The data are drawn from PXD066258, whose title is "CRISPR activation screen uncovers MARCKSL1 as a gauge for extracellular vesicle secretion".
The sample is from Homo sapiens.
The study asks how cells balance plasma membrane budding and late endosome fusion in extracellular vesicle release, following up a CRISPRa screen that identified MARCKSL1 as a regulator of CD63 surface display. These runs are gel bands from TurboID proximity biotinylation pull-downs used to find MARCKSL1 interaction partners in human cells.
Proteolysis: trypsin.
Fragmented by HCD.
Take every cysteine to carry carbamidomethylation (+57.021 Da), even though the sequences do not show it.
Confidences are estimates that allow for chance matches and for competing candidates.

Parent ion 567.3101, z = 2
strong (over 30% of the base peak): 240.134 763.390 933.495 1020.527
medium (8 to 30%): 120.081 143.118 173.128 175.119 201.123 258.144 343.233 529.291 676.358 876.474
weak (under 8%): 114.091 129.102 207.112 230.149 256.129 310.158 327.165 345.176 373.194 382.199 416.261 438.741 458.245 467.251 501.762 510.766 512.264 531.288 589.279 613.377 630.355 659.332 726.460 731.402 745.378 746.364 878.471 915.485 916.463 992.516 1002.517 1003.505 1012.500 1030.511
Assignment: LSGLSFK[Biotin]R
P(correct): 0.90
Other candidates: none found
Elemental formula: C51H84N14O13S; Precursor error: -0.6 ppm; Bond coverage: 7 of 7; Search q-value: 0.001; Organism: Homo sapiens; Residues the ladder does not order: none
Peaks accounted for: immonium F 120.081 | a2 173.128 | y1 175.119 | b2 201.123 | a3 230.149 | b3-H2O 240.134 | b3 258.144 | SGLS internal 345.176 | y4-H2O^2 373.194 | y4^2 382.199 | y5^2 438.741 | y6-H2O^2 458.245 | y6^2 467.251 | y7-H2O^2 501.762 | y7^2 510.766 | y2-NH3 512.264 | y2 529.291 | SFK[Biotin] internal 589.279 | y3-NH3 659.332 | y3 676.358 | y4-H2O 745.378 | y4-NH3 746.364 | y4 763.390 | y5 876.474 | y6-H2O 915.485 | y6-NH3 916.463 | y6 933.495 | y7-H2O 1002.517 | y7-NH3 1003.505 | y7 1020.527